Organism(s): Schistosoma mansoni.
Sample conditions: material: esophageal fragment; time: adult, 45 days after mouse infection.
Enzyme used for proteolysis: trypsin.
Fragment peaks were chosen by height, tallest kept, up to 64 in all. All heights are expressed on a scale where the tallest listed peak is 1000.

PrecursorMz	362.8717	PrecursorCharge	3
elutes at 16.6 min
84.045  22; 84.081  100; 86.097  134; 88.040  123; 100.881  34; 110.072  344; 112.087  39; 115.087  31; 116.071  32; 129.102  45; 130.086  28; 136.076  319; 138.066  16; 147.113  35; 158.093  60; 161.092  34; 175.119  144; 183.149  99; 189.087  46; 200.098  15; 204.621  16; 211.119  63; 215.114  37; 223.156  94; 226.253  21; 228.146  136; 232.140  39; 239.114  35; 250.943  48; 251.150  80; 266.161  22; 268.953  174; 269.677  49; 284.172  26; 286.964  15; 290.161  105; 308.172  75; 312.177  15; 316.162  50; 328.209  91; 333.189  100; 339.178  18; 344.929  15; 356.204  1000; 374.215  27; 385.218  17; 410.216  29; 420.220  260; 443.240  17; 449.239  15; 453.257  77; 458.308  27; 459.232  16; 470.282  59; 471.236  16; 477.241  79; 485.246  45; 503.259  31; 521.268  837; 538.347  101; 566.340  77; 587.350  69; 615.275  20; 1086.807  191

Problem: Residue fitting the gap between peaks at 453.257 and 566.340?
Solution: The residue matching the gap of 113.083 is leucine or isoleucine (L/I), residue mass 113.084.

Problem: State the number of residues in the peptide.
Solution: A total of 10 residues.

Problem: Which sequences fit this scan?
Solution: ARQPITSTGR
Conf.: very high

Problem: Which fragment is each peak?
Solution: 175.119: y1, 232.140: y2, 333.189: y3, 420.220: y4, 521.268: y5, 228.146: b2, 356.204: b3, 453.257: b4, 566.340: b5, 158.093: y1-NH3, 215.114: y2-NH3, 316.162: y3-NH3, 503.259: y5-H2O, 211.119: b2-NH3, 339.178: b3-NH3, 328.209: a3, 538.347: a5, 161.092: TS-CO internal, 189.087: TS internal, 84.045: imm. Q-NH3, 86.097: imm. L/I, 112.087: imm. R-NH3

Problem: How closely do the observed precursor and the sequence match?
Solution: From the calculated m/z, 362.8720, an error of -0.8 ppm follows.

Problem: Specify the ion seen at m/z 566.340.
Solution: Ion b5 is the peak at m/z 566.340: the first 5 residues (ARQPI), charge 1+.

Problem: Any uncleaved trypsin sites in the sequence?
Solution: The sequence shows 1: after R2.

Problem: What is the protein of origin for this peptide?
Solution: Derlin (C4QDC9), residues 228 to 237.